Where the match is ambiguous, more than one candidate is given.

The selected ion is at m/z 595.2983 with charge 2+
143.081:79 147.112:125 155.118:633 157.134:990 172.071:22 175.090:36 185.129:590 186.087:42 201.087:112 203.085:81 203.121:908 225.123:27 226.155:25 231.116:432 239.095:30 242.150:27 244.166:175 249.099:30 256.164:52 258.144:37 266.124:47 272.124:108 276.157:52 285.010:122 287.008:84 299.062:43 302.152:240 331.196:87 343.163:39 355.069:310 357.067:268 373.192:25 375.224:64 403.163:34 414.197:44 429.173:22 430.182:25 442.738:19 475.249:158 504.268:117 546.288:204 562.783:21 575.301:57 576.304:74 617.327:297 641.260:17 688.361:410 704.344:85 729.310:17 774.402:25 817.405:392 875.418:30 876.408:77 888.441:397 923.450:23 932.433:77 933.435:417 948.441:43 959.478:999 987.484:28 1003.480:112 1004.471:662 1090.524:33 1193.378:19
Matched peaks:
y11	959.478
a2	203.121
b2	231.116
y8	688.361
y10	888.441
y9	817.405
y7	617.327
b3	302.152
y6	546.288
y2	244.166
y5	475.249
y1	147.112
int AE	201.087
int AAE	272.124
y3	331.196
int MA	203.085
int AA	143.081
int AAEA	343.163
int MA-CO	175.090
int MAAE	403.163
y12	1090.524
y2-H2O	226.155
b4	373.192
Call: VMAAEAAAGSSPK (confidence 0.99)
Theoretical neutral mass: 1188.5809 Da; Precursor mass error: +1.0 ppm; Cleavages seen: 11 of 12; Source protein: Poly(U)-binding-splicing factor rnp-6 (rnp-6, Q9N3S4); Position in protein: 316-328; Residues the ladder does not order: G9-S10

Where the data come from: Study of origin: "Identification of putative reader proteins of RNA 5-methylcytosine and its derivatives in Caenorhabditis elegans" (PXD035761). Sample: Caenorhabditis elegans. Experimental condition: material: whole worm lysate, RNA bait pulldown; time: gravid adult; medium: NGM plates with E. coli HB101. Enzyme: trypsin. Source instrument: Q Exactive. Peaks come from MaxQuant's processed lists, in which most multiply charged fragments are given as 1+.